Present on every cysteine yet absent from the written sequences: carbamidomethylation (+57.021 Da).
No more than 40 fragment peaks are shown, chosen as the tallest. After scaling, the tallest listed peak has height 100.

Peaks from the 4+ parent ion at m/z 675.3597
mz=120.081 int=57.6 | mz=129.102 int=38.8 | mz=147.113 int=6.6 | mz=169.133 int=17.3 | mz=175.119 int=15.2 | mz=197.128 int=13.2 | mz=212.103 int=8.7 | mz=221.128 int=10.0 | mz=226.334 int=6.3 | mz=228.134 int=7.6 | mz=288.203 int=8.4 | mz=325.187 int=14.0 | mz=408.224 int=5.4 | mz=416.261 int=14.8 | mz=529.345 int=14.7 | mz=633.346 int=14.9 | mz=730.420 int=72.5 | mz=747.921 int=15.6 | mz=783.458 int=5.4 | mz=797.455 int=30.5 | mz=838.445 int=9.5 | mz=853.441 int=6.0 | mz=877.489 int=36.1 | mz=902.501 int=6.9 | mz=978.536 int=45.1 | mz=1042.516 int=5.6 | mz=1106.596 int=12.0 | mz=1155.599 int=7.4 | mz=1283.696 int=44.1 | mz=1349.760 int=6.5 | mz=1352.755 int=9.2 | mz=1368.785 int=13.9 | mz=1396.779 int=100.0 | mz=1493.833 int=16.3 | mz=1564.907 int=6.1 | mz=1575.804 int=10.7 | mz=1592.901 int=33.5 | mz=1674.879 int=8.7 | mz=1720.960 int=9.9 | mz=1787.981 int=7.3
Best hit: LNQNLNDVLVSLEKQHGSNTFTVK
Est. probability: 0.90
Next best: none in contention
PTMs: none
Molecular formula: C117H192N34O39
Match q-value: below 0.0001
From protein: Myc box-dependent-interacting protein 1 (Bin1, O08839)
Order taken from the database: L1-N2, Q3-L9, S11-H16, G17-V23
Explained peaks: 120.081 [immonium F], 129.102 [y1-18], 147.113 [y1], 228.134 [b2], 853.441 [y8], 1575.804 [y14], 1674.879 [y15]
Likely co-fragmented peptide: KLLEGEENRITIPVQTFSNLQIR/4 at m/z 675.38, with 175.119 [y1], 288.203 [y2], 416.261 [y3], 529.345 [y4], 730.420 [y6], 877.489 [y7], 978.536 [y8], 1106.596 [y9], 1283.696 [b11], 1396.779 [b12], 1493.833 [b13], 1592.901 [b14], 1720.960 [b15]

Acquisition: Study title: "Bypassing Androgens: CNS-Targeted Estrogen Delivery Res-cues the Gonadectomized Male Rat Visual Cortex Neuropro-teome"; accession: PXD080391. In terms of species, the sample is from Rattus norvegicus. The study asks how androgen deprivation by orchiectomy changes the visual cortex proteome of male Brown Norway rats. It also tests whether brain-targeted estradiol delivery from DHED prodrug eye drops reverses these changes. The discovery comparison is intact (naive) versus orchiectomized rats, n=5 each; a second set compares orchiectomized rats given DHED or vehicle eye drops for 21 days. The sample: strain: Brown Norway; material: visual cortex; treatment: orchiectomy. For digestion, trypsin was used. Measurements were performed with Orbitrap Exploris 480 as the instrument.